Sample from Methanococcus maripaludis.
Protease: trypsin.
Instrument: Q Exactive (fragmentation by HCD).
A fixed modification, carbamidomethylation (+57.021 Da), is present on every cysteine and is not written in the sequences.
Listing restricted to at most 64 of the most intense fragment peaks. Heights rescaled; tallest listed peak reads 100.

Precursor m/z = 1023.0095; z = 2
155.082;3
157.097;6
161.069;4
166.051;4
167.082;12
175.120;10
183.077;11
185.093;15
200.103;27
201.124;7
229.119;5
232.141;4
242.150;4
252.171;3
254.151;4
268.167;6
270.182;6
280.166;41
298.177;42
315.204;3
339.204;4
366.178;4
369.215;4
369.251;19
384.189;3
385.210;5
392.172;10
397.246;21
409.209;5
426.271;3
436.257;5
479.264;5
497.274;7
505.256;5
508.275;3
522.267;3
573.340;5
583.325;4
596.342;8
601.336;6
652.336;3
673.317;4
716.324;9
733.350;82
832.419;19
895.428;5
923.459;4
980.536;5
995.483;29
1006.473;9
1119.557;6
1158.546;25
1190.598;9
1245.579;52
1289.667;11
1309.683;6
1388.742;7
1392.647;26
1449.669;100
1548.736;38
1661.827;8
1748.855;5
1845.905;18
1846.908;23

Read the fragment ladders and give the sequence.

Precursor record: m/z 1023.0095 | charge 2+ | neutral mass 2044.004 Da.

y-ion series, C-terminus onward, starting at 19.018 (water plus a proton):
y1 175.120: +156.102 = R
y2 232.141: +57.021 = G
y3 392.172: +160.031 = C(+57.02)
y4 505.256: +113.084 = L/I
y6 733.350: +228.094 = tentatively D + L/I, or E + V, or M + P, or N + N, order unknown
y7 832.419: +99.069 = V
y8 995.483: +163.064 = Y
y9 1158.546: +163.063 = Y
y10 1245.579: +87.033 = S
y11 1392.647: +147.068 = F
y12 1449.669: +57.022 = G
y13 1548.736: +99.067 = V
y14 1661.827: +113.091 = L/I
y15 1748.855: +87.028 = S
y16 1845.905: +97.050 = P
Beyond the last y ion, up to the whole peptide (MH+): 199.11 = tentatively A + Q, order unknown

Stepping through the b ions from the N-terminus, beginning from a proton (1.007):
b2 200.103: +199.096 = tentatively A + Q, order unknown
b4 384.189: +184.086 = tentatively P + S, order unknown
b5 497.274: +113.085 = L/I
b6 596.342: +99.068 = V

Sequence with mass gaps: [199.096]PSLVGFSYYV[228.094]LCGR. Each L may be isoleucine.

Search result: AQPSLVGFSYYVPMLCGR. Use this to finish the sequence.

199.096: AQ, 199.096 by calculation
228.094: PM, 228.093 by calculation
Total: 2043.991 Da calculated, 2044.004 Da from the precursor.

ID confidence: 0.99
Assigned peaks: y1 175.120; y2 232.141; y3 392.172; y4 505.256; y6 733.350; y7 832.419; y8 995.483; y9 1158.546; y10 1245.579; y11 1392.647; y12 1449.669; y13 1548.736; y14 1661.827; y15 1748.855; y16 1845.905; y16²⁺ 923.459; b2 200.103; b4 384.189; b5 497.274; b6 596.342; y6-NH3 716.324; b2-NH3 183.077; b4-H2O 366.178; b5-H2O 479.264; int VG 157.097; int PS-H2O 167.082; int PS 185.093; int SL 201.124; int LVG 270.182; int PSL-H2O 280.166; int PSL 298.177; int PSLV 397.246; int PSLVGF 601.336; y16 iso1 1846.908